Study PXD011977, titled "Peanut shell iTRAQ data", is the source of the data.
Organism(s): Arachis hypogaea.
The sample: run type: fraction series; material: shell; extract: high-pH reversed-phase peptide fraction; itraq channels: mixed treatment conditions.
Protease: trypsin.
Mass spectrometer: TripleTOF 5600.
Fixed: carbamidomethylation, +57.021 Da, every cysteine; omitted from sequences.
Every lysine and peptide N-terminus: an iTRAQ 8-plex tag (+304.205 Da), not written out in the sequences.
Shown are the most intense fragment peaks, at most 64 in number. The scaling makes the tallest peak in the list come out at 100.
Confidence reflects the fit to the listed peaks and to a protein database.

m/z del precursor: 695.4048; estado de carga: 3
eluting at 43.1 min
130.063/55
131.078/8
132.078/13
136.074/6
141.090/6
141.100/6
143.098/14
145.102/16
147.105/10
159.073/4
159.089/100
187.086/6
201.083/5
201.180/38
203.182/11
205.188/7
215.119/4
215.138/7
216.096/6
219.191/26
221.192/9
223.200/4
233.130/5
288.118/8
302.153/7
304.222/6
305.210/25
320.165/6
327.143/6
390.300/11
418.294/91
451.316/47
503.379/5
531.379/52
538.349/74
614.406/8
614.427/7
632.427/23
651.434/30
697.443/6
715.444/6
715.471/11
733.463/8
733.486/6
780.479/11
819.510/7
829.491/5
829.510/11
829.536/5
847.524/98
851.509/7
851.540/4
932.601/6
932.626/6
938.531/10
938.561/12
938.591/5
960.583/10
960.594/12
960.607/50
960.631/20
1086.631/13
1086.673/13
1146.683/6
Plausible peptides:
1. ILTTNLWSAELSK 65%
2. IITTNIWSAELSK 30%
Interpreted peaks, assuming the first: imm. W 159.089, internal LT 215.138, internal TN 216.096, internal SAE 288.118, tag ion 305.210, a1 390.300, b1 418.294, y1 451.316, a2 503.379, b2 531.379, y2 538.349, b3-H2O 614.427, b3 632.427, y3 651.434, b4-H2O 715.471, b4 733.486, y4 780.479, b5-H2O 829.510, b5 847.524, y5 851.509, a6 932.601, y6 938.561, b6 960.607, b7 1146.683